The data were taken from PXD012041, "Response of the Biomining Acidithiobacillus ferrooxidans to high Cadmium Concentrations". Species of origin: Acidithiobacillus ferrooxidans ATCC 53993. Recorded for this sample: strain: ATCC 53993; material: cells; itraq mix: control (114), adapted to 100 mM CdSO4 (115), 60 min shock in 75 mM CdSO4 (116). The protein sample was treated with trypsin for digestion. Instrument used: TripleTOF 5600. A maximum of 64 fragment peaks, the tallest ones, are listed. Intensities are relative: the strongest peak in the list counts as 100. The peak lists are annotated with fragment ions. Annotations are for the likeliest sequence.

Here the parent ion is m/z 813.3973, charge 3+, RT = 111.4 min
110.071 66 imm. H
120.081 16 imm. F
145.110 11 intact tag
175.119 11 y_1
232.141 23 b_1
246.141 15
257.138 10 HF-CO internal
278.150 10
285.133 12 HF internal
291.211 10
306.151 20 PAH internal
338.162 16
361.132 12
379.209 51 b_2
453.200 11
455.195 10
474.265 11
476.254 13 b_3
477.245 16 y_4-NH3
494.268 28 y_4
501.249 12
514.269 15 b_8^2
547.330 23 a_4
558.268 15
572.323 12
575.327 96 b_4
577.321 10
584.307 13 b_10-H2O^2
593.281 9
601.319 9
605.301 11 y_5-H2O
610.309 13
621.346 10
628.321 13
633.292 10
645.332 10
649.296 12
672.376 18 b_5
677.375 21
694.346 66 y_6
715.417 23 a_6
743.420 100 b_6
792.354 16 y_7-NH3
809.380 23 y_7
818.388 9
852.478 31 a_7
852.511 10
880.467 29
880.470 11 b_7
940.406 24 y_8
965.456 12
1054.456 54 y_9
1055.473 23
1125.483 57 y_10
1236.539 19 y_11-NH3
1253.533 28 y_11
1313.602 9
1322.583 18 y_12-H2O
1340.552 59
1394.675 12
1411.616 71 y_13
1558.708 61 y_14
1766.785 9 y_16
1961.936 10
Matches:
* [iTRAQ4plex]-SFPVPAHFASQANMDAETFAR: confident, 99%
Mods: an iTRAQ 4-plex tag on the N-terminus
Calculated monoisotopic mass: 2437.1607 Da
Mass error: +3.9 ppm
Intensity explained: 71%
Cleavages seen: 16 of 20
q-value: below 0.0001
Neutral mass: 2437.170 Da
Order taken from the database: A9-S10, A16-E17, T18-A20